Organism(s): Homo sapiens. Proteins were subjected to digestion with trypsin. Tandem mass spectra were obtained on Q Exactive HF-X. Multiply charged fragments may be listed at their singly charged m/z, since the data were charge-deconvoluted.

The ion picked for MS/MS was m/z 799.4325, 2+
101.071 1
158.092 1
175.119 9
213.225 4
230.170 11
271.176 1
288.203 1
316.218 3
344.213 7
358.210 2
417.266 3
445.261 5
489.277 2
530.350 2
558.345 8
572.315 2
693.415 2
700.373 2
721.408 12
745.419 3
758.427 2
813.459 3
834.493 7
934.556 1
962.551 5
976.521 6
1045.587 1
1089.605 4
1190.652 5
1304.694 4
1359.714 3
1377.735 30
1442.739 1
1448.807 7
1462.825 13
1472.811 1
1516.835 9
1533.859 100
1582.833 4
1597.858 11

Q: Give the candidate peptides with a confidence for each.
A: [TMT6plex]-NTLYLQM[Oxidation]NSLR, very strong

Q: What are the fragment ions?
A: 175.119: y1 | 288.203: y2 | 489.277: y4 | 344.213: b1 | 445.261: b2 | 558.345: b3 | 721.408: b4 | 834.493: b5 | 962.551: b6 | 158.092: y1-NH3 | 271.176: y2-NH3 | 358.210: y3-NH3 | 572.315: y5-CH4SO | 700.373: y6-CH4SO | 813.459: y7-CH4SO | 976.521: y8-CH4SO | 1089.605: y9-CH4SO | 1190.652: y10-CH4SO | 1045.587: b7-CH4SO | 316.218: a1 | 417.266: a2 | 530.350: a3 | 693.415: a4 | 934.556: a6 | 1597.858: precursor | 101.071: Imm-Q | 230.170: whole tag

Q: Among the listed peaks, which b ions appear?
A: b1, b2, b3, b4, b5 and b6.

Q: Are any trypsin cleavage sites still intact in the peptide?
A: Zero.

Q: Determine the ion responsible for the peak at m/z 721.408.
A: The peak at m/z 721.408 belongs to b4, i.e. the first 4 residues (NTLY), charge 1+.